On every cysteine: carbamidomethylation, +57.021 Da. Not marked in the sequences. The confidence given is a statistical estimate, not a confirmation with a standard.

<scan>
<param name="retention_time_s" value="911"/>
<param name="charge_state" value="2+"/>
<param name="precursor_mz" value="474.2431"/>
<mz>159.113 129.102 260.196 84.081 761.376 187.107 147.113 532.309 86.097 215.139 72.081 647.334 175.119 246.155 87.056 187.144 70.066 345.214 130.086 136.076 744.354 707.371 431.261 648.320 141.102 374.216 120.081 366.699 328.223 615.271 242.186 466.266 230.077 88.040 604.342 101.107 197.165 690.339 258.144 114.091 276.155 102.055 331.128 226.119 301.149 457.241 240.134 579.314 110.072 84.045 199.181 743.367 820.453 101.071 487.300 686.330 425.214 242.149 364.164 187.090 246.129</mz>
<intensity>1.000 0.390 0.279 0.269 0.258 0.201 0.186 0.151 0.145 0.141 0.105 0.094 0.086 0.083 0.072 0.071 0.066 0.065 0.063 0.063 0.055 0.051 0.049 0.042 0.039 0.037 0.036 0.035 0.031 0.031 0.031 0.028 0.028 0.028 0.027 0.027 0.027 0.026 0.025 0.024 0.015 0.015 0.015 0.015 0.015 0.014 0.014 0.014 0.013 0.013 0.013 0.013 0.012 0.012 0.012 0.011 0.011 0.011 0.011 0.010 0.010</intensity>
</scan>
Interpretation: SVNDTGNLK, firm
Modified residues: none
Elemental formula: C38H66N12O16
Calculated monoisotopic mass: 946.4720 Da
Precursor mass error: -0.3 ppm
Intensity explained: 73%
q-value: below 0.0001
From protein: Epidermal growth factor receptor substrate 15-like 1 (A0A7M7Q5C0)
Labelled peaks:
147.11,y1
260.20,y2
431.26,y4
532.31,y5
647.33,y6
761.38,y7
187.11,b2
301.15,b3
129.10,y1-H2O
130.09,y1-NH3
258.14,y5-NH3^2
743.37,y7-H2O
744.35,y7-NH3
159.11,a2
230.08,internal ND
72.08,imm. V
84.08,imm. K-NH3
86.10,imm. L/I
87.06,imm. N
88.04,imm. D
101.11,imm. K
Probable co-eluting peptide: KIQYAPTK (2+), giving b2 242.19, y3 345.21, y5 579.31, b5 604.34, y6 707.37, y7 820.45

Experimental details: The sample under study is from Nasonia vitripennis. Protease: trypsin. Mass spectrometer used: Q Exactive HF.